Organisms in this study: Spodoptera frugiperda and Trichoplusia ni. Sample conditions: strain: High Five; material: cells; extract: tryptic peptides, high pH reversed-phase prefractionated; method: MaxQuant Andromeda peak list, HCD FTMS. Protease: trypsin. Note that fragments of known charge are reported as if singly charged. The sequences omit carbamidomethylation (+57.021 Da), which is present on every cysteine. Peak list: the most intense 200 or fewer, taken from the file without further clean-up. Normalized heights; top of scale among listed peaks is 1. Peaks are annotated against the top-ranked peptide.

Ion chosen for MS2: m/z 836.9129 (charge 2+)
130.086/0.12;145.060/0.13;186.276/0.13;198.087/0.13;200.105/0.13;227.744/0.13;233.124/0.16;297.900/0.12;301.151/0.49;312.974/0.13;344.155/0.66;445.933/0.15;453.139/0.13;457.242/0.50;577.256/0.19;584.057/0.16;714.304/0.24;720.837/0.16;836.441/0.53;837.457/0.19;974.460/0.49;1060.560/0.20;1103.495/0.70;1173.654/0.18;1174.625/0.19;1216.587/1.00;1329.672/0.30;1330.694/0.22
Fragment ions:
| m/z | ion |
|---|---|
| 577.256 | y5 |
| 714.304 | y6 |
| 974.460 | y8 |
| 1103.495 | y9 |
| 1216.587 | y10 |
| 1329.672 | y11 |
| 145.060 | b1 |
| 344.155 | b3 |
| 457.242 | b4 |
| 130.086 | y1-NH3 |
| 198.087 | b2-H2O |
| 200.105 | int. AQ |
Call: (+43.01)-TAQLIEFLHADEDK (90%)
Modifications: carbamylation on the N-terminus; Formula: C73H113N19O26; Error: +0.5 ppm; Bond coverage: 7 of 13; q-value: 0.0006; Taxon: Trichoplusia ni; Measured neutral mass: 1671.811 Da; Order taken from the database: A2-Q3, F7-L8, A10-K14